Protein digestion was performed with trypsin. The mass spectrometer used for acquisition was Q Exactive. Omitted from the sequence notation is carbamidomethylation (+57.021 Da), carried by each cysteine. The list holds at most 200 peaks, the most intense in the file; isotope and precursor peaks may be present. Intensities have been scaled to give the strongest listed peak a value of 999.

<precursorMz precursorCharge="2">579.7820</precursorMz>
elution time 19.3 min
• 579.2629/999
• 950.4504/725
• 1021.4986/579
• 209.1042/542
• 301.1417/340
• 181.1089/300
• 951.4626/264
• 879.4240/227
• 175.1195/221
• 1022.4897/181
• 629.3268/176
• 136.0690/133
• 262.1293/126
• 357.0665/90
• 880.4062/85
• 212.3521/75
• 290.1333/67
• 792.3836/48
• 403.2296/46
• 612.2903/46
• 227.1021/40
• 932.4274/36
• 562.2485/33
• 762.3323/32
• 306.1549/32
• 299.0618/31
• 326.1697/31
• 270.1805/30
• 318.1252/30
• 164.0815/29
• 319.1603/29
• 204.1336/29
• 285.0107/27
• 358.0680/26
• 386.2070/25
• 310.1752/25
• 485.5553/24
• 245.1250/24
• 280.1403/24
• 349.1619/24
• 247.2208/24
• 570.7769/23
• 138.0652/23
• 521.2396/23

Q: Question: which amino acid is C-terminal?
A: Arginine, written R.

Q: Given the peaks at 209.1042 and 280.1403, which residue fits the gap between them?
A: The residue mass of alanine (A) is 71.0371, which matches the gap of 71.0361.

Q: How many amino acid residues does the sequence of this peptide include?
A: Length: 10 residues.

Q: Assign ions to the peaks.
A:
- y1 +R, 175.12
- y3 +VE, 403.23
- y5 +PE, 629.33
- y6 +Y, 792.38
- y7 +S, 879.42
- y8 +A, 950.45
- y9 +A, 1021.50
- b2 +HA, 209.10
- b3 +A, 280.14
- y3-17, 386.21
- b3-18, 262.13
- b4-18, 349.16
- a2, 181.11
- p-18^2+, 570.78
- int. PE, 227.10
- int. PEV, 326.17

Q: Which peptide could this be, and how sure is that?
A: HAASYPEVER
Confidence: 0.99

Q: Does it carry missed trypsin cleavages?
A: Count: 0.

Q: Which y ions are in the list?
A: y1, y3, y5, y6, y7, y8 and y9.

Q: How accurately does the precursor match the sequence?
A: The calculated m/z is 579.7805, so the error is +2.5 ppm.

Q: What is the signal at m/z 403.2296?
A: What appears at m/z 403.2296 is y3, namely the last 3 residues (VER), charge 1+.